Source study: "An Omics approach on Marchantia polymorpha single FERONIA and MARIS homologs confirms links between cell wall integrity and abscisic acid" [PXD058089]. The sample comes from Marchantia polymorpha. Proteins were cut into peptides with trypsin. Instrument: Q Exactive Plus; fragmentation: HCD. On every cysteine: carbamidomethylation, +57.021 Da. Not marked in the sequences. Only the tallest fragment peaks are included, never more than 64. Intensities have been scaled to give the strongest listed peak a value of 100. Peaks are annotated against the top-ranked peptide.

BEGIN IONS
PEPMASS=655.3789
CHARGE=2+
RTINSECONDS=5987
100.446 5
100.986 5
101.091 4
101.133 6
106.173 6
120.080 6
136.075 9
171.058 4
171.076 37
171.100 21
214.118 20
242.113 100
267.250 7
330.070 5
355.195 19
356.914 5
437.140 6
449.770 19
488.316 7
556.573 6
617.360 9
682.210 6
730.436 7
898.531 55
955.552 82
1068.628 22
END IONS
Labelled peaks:
- 488.316: y4
- 617.360: y5 +E
- 730.436: y6 +L
- 898.531: y8 +PA
- 449.770: y8++
- 955.552: y9 +G
- 1068.628: y10 +L
- 171.076: b2 +[Acetyl]-AG
- 242.113: b3 +A
- 355.195: b4 +L
- 214.118: a3
Proposed sequence: [Acetyl]-AGALGPALESLLR
Confidence: high
PTMs: acetylation on the N-terminus; Precursor mass error: +2.4 ppm; Bond coverage: 7 of 12